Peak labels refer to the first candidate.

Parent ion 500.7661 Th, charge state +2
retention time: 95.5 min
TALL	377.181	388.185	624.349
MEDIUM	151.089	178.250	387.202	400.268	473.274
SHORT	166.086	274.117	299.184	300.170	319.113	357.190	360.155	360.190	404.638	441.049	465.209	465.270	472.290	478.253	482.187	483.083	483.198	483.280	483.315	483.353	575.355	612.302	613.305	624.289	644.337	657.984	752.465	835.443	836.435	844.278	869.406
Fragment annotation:
166.09  y1
300.17  b2
357.19  b3
360.16  y3-NH3
377.18  y3
624.35  b6
644.34  y6
835.44  b8
Assignment: LWGPGLPNF 0.99
Monoisotopic mass: 999.5178 Da
Error: -0.2 ppm
Share of listed intensity explained: 52%
Bonds covered: 4 of 8
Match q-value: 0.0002
Source protein: Protein PML (PML, P29590)
Protein's organism: Homo sapiens
Observed mass: 999.518 Da
Order not shown by the fragments: L1-W2, P4-L6, P7-N8

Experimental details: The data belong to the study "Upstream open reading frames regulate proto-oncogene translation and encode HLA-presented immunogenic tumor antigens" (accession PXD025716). The sample comes from Homo sapiens. The peptides were analyzed without enzymatic digestion. Fragmentation = CID.